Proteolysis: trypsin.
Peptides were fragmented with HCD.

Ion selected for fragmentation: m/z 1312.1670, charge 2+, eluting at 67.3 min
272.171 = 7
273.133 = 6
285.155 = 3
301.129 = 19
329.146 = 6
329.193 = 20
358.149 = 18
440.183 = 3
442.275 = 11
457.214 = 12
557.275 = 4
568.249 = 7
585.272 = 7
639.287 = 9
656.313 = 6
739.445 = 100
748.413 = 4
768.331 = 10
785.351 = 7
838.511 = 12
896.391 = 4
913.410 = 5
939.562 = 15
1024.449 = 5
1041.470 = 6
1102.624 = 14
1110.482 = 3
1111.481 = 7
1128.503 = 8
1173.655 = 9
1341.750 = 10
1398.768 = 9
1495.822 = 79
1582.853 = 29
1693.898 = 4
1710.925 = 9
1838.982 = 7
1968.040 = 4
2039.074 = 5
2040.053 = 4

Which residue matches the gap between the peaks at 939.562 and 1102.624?
Observed difference: 163.062. Matching residue: tyrosine (Y). Residue mass: 163.063.

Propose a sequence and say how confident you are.
NWGVQAEQQSPGPAAYTVPSLLGPR
Est. probability: 99%

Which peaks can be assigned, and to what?
y2 = 272.17, a2 = 273.13, internal GVQ = 285.16, b2 = 301.13, internal QAE = 329.15, y3 = 329.19, b3 = 358.15, y4 = 442.28, b4 = 457.21, b5-NH3 = 568.25, b5 = 585.27, b6-NH3 = 639.29, b6 = 656.31, y7 = 739.45, y15++ = 748.41, b7-NH3 = 768.33, b7 = 785.35, y8 = 838.51, b8-NH3 = 896.39, b8 = 913.41, y9 = 939.56, b9-NH3 = 1024.45, b9 = 1041.47, y10 = 1102.62, b10-H2O = 1110.48, b10-NH3 = 1111.48, b10 = 1128.50, y11 = 1173.66, y13 = 1341.75, y14 = 1398.77, y15 = 1495.82, y16 = 1582.85, y17-NH3 = 1693.90, y17 = 1710.93, y18 = 1838.98, y20 = 2039.07

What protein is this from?
Ciliary microtubule associated protein 1B (CIMAP1B, A8MYP8), residues 129 to 153.